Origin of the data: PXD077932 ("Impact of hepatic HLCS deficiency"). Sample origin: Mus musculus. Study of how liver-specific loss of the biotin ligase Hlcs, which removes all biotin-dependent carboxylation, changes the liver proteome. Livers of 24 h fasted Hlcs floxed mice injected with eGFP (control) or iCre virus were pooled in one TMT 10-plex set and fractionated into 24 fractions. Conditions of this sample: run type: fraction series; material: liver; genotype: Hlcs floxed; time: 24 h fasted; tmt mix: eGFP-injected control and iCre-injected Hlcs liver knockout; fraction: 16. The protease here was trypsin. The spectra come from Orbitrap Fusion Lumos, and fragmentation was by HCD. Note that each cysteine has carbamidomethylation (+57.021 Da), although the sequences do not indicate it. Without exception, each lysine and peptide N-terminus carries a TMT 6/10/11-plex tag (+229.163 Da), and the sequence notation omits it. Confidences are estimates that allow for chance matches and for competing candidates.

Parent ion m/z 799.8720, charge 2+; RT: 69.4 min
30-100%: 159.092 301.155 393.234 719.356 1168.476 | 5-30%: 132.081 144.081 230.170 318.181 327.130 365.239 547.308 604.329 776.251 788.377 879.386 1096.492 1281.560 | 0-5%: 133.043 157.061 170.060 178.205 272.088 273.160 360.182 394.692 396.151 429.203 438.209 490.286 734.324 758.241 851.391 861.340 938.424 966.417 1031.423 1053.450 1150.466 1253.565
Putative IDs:
  YPGGDCSSDIWI (confident)
Modified residues: only the fixed ones | Bonds covered: 10 of 11 | Stretches of unproven order: W11-I12
Matched peaks:
mz,ion
318.18,y2+
393.23,b1+
490.29,b2+
547.31,b3+
604.33,b4+
719.36,b5+
879.39,b6+
966.42,b7+
1053.45,b8+
1168.48,b9+
1281.56,b10+
1150.47,b9-H2O+
365.24,a1+
851.39,a6+
938.42,a7+
1253.57,a10+
327.13,internal PGGD
133.04,imm. C(cam)
159.09,imm. W
230.17,cleaved tag